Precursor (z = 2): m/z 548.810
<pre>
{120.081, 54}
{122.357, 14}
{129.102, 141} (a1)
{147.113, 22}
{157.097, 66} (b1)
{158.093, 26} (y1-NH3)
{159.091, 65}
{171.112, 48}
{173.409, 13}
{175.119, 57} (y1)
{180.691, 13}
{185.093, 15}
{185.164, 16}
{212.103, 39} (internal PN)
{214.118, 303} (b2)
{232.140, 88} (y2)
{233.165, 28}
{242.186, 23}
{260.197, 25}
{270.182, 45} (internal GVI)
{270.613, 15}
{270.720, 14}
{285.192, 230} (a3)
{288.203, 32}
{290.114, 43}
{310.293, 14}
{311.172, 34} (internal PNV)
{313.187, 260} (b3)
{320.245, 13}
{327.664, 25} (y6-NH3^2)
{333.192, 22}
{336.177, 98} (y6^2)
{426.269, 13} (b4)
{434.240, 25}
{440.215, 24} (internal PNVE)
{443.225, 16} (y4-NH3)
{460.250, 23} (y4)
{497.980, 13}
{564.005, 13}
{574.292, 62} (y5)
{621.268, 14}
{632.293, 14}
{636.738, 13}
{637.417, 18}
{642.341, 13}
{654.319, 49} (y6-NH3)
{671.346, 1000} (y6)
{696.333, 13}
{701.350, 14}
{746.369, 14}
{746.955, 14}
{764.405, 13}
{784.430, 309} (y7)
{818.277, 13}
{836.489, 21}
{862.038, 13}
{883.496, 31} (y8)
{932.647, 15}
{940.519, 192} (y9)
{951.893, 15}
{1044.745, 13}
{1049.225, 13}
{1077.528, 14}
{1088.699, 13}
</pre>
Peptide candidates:
  [Carbamyl]-LGVIPNVEGR (0.99)
Formula: C47H81N15O15
Matched intensity: 79%
Protein match: NADPH:adrenodoxin oxidoreductase, mitochondrial (FDXR, P22570)
Stretches of unproven order: V7-E8

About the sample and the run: The sample was taken from Homo sapiens. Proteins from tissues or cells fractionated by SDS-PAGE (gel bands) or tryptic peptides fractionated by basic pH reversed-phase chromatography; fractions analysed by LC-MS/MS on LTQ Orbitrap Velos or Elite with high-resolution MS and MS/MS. Experimental condition: clinical group: histologically normal; time: fetal; material: testis; extract: basic reversed-phase peptide fractionation; method: basic reversed-phase fractionation, LTQ Orbitrap Elite; fraction: 09. Digestion of the proteins employed trypsin. For these spectra the fragmentation method was HCD.